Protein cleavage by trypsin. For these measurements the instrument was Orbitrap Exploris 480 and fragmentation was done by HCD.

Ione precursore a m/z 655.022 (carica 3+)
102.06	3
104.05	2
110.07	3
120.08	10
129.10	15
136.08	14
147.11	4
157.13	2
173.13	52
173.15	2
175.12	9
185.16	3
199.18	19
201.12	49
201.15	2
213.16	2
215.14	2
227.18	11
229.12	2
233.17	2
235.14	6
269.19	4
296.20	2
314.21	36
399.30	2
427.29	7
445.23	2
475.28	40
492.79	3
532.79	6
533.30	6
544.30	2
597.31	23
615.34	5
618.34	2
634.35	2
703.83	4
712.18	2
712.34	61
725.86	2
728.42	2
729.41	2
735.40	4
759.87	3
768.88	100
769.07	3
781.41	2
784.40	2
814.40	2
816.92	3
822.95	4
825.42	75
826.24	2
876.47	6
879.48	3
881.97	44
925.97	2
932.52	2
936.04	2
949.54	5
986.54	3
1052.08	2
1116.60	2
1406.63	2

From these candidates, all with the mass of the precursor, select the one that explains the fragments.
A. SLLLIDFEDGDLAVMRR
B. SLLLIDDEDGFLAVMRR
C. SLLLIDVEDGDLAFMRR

B fits best.

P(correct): 0.99
Labelled peaks:
| m/z | ion |
|---|---|
| 102.06 | imm(E) |
| 104.05 | imm(M) |
| 120.08 | imm(F) |
| 173.13 | a2 |
| 175.12 | y1 |
| 199.18 | LL-CO internal |
| 201.12 | b2 |
| 227.18 | LL internal |
| 229.12 | ID internal |
| 296.20 | b3-H2O |
| 314.21 | b3 |
| 399.30 | a4 |
| 427.29 | b4 |
| 445.23 | y3-NH3 |
| 475.28 | y8^2+ |
| 532.79 | y9^2+ |
| 533.30 | y9^2+ isotope |
| 544.30 | y4-NH3 |
| 597.31 | y10^2+ |
| 703.83 | y12-NH3^2+ |
| 712.34 | y12^2+ |
| 728.42 | y6-NH3 |
| 759.87 | y13-H2O^2+ |
| 768.88 | y13^2+ |
| 816.92 | y14-NH3^2+ |
| 825.42 | y14^2+ |
| 881.97 | y15^2+ |
| 932.52 | y8-NH3 |
| 949.54 | y8 |
| 1406.63 | y12-NH3 |